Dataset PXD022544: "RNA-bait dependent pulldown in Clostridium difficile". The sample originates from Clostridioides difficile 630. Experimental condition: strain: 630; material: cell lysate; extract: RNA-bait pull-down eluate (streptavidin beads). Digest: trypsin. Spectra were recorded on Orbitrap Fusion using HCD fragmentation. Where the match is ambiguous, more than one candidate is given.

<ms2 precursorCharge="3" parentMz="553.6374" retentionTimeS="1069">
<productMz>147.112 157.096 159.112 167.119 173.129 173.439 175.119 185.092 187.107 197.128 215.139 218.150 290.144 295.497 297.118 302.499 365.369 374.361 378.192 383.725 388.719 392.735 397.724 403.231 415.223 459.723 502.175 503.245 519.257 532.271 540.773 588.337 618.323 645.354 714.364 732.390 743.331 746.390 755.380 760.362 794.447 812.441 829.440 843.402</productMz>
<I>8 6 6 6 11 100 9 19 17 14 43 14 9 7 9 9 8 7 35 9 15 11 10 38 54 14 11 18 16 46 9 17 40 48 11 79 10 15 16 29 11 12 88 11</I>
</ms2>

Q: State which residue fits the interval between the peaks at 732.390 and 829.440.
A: Difference 97.050, in line with proline (P) (residue mass 97.053).

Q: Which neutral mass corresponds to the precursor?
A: 1657.890 Da, the result of (m/z minus 1.00728) times 3.

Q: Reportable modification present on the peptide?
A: No, there is none to report.

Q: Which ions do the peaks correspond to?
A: y1 +K = 147.112, y2 +A = 218.150, y4 +GQ = 403.231, y5 +E = 532.271, y6 +I = 645.354, y7 +S = 732.390, y8 +P = 829.440, y8^2 = 415.223, b7-H2O = 812.441, a2 = 215.139, internal PS-CO = 157.096, internal PS = 185.092

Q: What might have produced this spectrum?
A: EIKKETTPSIEGQAK (very strong)